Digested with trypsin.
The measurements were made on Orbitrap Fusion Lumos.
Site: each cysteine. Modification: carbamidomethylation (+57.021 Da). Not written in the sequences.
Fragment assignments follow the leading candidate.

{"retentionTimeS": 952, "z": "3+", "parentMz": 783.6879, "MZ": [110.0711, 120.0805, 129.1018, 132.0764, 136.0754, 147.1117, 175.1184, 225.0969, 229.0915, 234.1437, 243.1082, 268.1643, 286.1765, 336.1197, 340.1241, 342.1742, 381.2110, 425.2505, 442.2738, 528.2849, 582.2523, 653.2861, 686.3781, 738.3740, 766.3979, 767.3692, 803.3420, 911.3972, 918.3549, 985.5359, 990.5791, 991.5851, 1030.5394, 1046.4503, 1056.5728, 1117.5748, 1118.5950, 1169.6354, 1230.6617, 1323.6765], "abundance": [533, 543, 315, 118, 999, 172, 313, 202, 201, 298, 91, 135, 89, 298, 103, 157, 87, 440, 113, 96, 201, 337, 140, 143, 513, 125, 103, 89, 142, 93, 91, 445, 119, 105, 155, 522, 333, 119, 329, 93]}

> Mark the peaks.
- y1, 147.11
- y2, 234.14
- y3, 381.21
- y4, 528.28
- y6, 803.34
- y7, 918.35
- y8, 1046.45
- b2, 225.10
- b3, 340.12
- b5, 582.25
- b6, 653.29
- b15++, 911.40
- y1-H2O, 129.10
- H immonium, 110.07
- F immonium, 120.08

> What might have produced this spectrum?
HSDLEALFQDFKDCDFFSK
Estimated probability: 99%

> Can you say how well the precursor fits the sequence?
Error in ppm: 0.0 (calculated m/z 783.6879).

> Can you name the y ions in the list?
y1, y2, y3, y4, y6, y7 and y8.

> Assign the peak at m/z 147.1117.
The peak at m/z 147.1117 belongs to y1, i.e. the last residue (K), charge 1+.